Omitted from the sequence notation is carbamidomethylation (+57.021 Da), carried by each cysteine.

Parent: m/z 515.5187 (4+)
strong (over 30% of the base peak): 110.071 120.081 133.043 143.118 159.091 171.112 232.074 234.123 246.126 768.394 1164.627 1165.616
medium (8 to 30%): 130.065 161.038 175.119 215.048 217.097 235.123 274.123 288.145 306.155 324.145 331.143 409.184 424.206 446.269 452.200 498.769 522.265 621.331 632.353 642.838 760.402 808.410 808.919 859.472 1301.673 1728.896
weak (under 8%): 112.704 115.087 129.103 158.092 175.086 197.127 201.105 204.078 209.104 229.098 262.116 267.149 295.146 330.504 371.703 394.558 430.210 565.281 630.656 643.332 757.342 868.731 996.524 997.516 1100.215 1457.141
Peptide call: no reliable match

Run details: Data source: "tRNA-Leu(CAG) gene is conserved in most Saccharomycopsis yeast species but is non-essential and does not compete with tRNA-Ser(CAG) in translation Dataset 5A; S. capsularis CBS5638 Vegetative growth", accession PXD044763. Derived from Saccharomycopsis capsularis. Conditions of this sample: strain: CBS5638; material: cells; time: 3 days (vegetative growth); medium: YPD agar. Proteolytic enzyme: trypsin. The mass spectrometer was Q Exactive. Fragments with a clear isotope pattern were recalculated as singly charged ions.